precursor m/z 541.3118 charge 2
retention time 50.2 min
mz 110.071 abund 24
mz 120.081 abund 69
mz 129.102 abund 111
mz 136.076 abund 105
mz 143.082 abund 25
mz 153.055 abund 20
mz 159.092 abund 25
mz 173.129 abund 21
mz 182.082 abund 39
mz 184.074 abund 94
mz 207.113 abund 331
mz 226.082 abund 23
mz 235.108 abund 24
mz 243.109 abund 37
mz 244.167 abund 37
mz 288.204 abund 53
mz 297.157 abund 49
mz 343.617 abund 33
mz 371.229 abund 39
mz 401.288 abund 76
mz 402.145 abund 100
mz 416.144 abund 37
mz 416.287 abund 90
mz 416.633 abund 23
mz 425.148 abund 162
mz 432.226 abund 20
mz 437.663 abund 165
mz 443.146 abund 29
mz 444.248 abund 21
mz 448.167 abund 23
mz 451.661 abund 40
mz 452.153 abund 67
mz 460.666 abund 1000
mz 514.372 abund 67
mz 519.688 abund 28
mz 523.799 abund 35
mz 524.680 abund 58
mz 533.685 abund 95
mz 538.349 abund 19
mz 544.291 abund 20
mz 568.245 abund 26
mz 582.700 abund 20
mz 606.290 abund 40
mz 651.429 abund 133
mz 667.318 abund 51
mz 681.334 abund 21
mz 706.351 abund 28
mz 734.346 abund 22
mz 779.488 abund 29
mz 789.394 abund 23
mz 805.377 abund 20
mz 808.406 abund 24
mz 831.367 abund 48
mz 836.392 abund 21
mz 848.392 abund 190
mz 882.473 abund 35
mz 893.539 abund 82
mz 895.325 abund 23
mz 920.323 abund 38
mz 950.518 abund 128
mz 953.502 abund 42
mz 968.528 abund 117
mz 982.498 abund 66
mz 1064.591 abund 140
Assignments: 288.204 (y2+), 401.288 (y3+), 514.372 (y4+), 651.429 (y5+), 779.488 (y6+), 893.539 (y7+), 568.245 (b5+), 681.334 (b6+), 950.518 (b8+), 110.071 (immonium H)
Candidate: STNQHIIRL
How sure: 0.90
PTMs: none | Elemental formula: C46H80N16O14 | Theoretical neutral mass: 1080.6040 Da | Mass error: +4.7 ppm | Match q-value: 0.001 | Protein: BICD family-like cargo adapter 1 (BICDL1, Q6ZP65) | Organism: Homo sapiens | Neutral mass: 1080.609 Da | Order not shown by the fragments: S1-T2
Probable second peptide in the scan: SFNQSSHLY, charge 2, m/z 541.75; its peaks: 182.082 (y1+), 235.108 (b2+), 432.226 (y3+), 606.290 (y5+), 734.346 (y6+), 848.392 (y7+)

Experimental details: Organism of origin: Homo sapiens. Sample conditions: material: primary tumor tissue (colon); clinical group: gastrointestinal stromal tumor; extract: HLA class I peptides (W6/32 immunoprecipitation). Data were acquired on peptides that had not been treated with a protease. Instrument of acquisition: Orbitrap Ascend.